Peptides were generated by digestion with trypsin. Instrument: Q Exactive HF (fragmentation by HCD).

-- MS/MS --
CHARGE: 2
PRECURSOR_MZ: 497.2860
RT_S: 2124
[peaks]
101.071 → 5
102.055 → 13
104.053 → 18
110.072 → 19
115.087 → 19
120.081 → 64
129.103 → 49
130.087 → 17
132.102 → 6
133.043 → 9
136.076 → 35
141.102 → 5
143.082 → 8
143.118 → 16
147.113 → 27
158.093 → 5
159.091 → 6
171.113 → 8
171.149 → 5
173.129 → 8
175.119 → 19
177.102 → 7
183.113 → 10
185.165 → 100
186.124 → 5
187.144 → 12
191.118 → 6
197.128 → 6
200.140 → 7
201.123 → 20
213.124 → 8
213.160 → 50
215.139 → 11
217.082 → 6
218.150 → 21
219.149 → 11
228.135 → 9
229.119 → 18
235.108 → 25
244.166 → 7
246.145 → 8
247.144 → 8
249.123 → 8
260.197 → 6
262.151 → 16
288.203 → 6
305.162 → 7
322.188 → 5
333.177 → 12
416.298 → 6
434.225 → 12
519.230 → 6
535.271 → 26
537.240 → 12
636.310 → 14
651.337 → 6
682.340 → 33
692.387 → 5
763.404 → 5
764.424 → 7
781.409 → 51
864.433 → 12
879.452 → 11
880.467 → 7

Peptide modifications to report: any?
No.

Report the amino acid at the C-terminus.
K (lysine).

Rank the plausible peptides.
LVVFTTDAK
Estimated probability: 99%

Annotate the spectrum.
  120.081 imm(F)
  129.103 y1-H2O
  130.087 y1-NH3
  147.113 y1
  185.165 a2
  200.140 y2-H2O
  201.123 y2-NH3
  213.160 b2
  217.082 int TD
  218.150 y2
  219.149 int VF-CO
  247.144 int VF
  249.123 int FT
  333.177 y3
  434.225 y4
  535.271 y5
  682.340 y6
  763.404 y7-H2O
  781.409 y7

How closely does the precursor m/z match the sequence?
Expected m/z 497.2844; deviation +3.2 ppm.

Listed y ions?
y1, y2, y3, y4, y5, y6 and y7.

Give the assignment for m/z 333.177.
For m/z 333.177, the assignment is y3: the last 3 residues (DAK), charge 1+.